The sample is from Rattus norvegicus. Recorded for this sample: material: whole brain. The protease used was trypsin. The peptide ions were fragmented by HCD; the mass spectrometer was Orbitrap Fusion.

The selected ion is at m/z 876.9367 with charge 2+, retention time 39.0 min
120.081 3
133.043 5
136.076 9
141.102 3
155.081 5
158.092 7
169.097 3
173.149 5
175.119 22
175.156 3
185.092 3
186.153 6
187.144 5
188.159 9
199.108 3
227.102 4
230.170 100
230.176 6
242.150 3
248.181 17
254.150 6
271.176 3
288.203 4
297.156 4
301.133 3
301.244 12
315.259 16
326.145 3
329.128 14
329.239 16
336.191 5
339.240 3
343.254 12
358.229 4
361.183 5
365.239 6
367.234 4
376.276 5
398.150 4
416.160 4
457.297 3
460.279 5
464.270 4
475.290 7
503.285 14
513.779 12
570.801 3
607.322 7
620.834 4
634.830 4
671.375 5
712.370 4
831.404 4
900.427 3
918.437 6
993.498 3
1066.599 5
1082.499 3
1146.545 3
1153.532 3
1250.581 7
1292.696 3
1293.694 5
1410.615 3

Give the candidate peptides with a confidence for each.
1. (tmt)-LC(cam)PAC(cam)SVESMTLR | very high

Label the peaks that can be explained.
[(175.12, "y1"), (288.20, "y2"), (607.32, "y5"), (1082.50, "y9"), (1153.53, "y10"), (1250.58, "y11"), (1410.62, "y12"), (343.25, "b1"), (503.29, "b2"), (671.38, "b4"), (831.40, "b5"), (918.44, "b6"), (1146.55, "b8"), (158.09, "y1-NH3"), (271.18, "y2-NH3"), (900.43, "b6-H2O"), (315.26, "a1"), (475.29, "a2"), (329.13, "internal-C(cam)PA"), (416.16, "internal-PAC(cam)S"), (133.04, "Imm-C(cam)"), (230.17, "tag ion")]

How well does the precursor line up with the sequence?
The calculated m/z equals 876.9358; accordingly, the error equals +1.0 ppm.